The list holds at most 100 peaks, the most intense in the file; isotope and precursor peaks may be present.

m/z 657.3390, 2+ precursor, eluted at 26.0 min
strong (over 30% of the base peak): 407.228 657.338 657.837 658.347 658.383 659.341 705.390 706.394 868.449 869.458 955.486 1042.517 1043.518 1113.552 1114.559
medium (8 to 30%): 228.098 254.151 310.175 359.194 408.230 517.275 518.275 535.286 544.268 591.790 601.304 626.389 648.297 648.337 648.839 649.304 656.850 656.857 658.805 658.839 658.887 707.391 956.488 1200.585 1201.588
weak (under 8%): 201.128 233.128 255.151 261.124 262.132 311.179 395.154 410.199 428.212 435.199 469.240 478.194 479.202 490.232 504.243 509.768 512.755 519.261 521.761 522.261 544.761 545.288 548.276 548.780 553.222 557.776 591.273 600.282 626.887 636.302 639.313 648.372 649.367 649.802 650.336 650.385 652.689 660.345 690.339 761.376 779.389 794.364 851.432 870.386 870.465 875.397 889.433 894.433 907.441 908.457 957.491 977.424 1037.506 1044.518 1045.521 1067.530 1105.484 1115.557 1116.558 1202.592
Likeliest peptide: LSASSYGLQPYK
Est. probability: 0.99
Competing matches: n/a
Modified residues: none | Chemical formula: C60H92N14O19 | Calculated monoisotopic mass: 1312.6663 Da | Error: -2.2 ppm | Cleavages seen: 10 of 11 | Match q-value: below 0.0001 | Measured neutral mass: 1312.663 Da | Order not shown by the fragments: Y11-K12
Peak identities:
internal-PY-CO: 233.128
b(3)-H2O: 254.151
b(3)-H2O M+1: 255.151
internal-PY: 261.124
y(2): 310.175
y(2) M+1: 311.179
b(4): 359.194
internal-SSYG: 395.154
y(3): 407.228
y(3) M+1: 408.230
b(5)-H2O: 428.212
y(8)-H2O++: 469.240
y(9)-H2O++: 512.755
y(4)-H2O: 517.275
y(9)++: 521.761
y(4): 535.286
y(10)-H2O++: 548.276
y(10)-H2O++ M+1: 548.780
b(6)-H2O: 591.273
y(11)-H2O++: 591.790
b(7)-H2O: 648.297
precursor-H2O++: 648.337
y(5): 648.372
precursor-H2O++ M+1: 648.839
precursor++: 657.338
precursor++ M+1: 657.837
y(6): 705.390
y(6) M+1: 706.394
y(6) M+2: 707.391
b(8)-H2O: 761.376
b(8): 779.389
y(7)-NH3: 851.432
y(7): 868.449
y(7) M+1: 869.458
y(7) M+2: 870.465
b(9)-H2O: 889.433
b(9): 907.441
y(8): 955.486
y(8) M+1: 956.488
y(8) M+2: 957.491
y(9): 1042.517
y(9) M+1: 1043.518
y(9) M+2: 1044.518
y(9) M+3: 1045.521
y(10): 1113.552
y(10) M+1: 1114.559
y(10) M+2: 1115.557
y(10) M+3: 1116.558
y(11): 1200.585
y(11) M+1: 1201.588
y(11) M+2: 1202.592

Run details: Sampled organism(s): Flavobacterium sp. F52. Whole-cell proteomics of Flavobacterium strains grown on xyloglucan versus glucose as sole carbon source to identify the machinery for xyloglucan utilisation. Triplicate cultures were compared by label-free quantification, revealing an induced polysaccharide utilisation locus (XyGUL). The sample: material: whole cells; medium: minimal A medium with glucose. Proteolytic enzyme: trypsin. Instrument used: Orbitrap Fusion.